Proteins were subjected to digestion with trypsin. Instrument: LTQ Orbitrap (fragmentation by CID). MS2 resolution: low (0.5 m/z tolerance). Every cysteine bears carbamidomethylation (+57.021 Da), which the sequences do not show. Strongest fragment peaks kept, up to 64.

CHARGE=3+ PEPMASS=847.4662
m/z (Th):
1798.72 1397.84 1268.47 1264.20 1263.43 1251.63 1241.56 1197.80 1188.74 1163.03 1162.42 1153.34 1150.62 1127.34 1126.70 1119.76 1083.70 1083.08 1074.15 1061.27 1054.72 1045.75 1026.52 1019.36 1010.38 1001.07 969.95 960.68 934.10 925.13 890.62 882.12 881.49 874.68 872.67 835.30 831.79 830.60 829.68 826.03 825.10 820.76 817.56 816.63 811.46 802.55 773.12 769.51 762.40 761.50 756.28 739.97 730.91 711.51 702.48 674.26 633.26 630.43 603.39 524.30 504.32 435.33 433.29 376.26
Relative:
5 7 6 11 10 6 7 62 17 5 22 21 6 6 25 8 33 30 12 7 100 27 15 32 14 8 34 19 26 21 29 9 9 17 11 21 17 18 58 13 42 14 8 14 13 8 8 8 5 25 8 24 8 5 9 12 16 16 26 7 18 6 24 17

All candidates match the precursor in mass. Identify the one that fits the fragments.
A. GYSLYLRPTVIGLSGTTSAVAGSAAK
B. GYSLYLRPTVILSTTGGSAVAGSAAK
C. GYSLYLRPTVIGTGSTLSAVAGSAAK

The answer is C. Looking at matched b and y ions, we get 17 for A, 17 for B and 21 for C.

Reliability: 0.99
Fragment matches: [(376.26, "y_4"), (433.29, "y_5"), (504.32, "y_6"), (603.39, "y_7"), (630.43, "y_15-18^2+"), (702.48, "b_13-18^2+"), (711.51, "b_13^2+"), (730.91, "b_14-18^2+"), (739.97, "b_14^2+"), (761.50, "y_9"), (762.40, "y_9 isotope"), (825.10, "b_16-18^2+"), (874.68, "y_10"), (881.49, "b_17-18^2+"), (890.62, "b_17^2+"), (925.13, "b_18-18^2+"), (934.10, "b_18^2+"), (960.68, "b_19-18^2+"), (969.95, "b_19^2+"), (1019.36, "b_20^2+"), (1045.75, "b_21-18^2+"), (1054.72, "b_21^2+"), (1074.15, "b_22-18^2+"), (1083.08, "b_22^2+"), (1119.76, "y_13"), (1126.70, "b_23^2+"), (1150.62, "b_10"), (1153.34, "b_24-18^2+"), (1162.42, "b_24^2+"), (1188.74, "b_25-18^2+"), (1197.80, "b_25^2+")]